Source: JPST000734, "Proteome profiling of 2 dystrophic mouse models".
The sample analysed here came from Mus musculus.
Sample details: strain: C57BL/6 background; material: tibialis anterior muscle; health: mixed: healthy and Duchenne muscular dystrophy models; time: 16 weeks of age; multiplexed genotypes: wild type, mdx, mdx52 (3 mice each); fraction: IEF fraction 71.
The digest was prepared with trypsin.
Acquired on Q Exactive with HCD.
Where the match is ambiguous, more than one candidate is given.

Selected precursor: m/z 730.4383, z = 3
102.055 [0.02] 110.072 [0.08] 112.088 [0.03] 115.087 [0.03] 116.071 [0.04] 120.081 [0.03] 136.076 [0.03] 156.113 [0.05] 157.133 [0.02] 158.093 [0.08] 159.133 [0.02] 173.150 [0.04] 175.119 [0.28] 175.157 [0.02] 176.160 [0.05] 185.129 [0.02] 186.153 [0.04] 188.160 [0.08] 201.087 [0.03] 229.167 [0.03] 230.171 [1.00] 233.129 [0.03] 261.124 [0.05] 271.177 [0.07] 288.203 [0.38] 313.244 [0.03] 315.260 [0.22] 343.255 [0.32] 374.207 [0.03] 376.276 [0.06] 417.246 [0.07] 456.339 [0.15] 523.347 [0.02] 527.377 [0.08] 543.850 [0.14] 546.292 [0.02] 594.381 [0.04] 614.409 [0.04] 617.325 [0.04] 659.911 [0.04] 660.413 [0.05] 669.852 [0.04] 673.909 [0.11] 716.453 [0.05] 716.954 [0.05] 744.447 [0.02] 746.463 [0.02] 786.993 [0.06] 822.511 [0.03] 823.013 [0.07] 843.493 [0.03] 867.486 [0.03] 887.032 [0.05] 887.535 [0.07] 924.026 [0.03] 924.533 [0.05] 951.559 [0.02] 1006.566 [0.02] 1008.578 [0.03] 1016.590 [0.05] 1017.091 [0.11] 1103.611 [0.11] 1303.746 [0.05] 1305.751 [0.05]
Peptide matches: {"(tmt)-ILASDK(tmt)PYILAEELR": "99%"}
PTMs: a TMT 6/10/11-plex tag on the N-terminus and a TMT 6/10/11-plex tag on K6
Monoisotopic mass: 2188.2873 Da
Error: +2.6 ppm
Matched intensity: 75%
Measured neutral mass: 2188.293 Da
Order not shown by the fragments: D5-K6
Annotation: {"Imm-E": 102.055, "Imm-R-NH3": 112.088, "Imm-Y": 136.076, "internal LA-CO": 157.133, "y1-NH3": 158.093, "y1": 175.119, "internal LA": 185.129, "internal AE": 201.087, "cleaved tag": 230.171, "internal PY-CO": 233.129, "internal PY": 261.124, "y2-NH3": 271.177, "y2": 288.203, "a1": 315.260, "b1": 343.255, "internal PYI": 374.207, "y3": 417.246, "b2": 456.339, "b3": 527.377, "b6++": 543.850, "y4": 546.292, "b4": 614.409, "y5": 617.325, "b8++": 673.909, "b10++": 786.993, "b11++": 822.511, "y7": 843.493, "y13++": 867.486, "b12++": 887.032, "b12++ 13C": 887.535, "y14++": 924.026, "y14++ 13C": 924.533, "b13++": 951.559, "y8": 1006.566, "y9": 1103.611}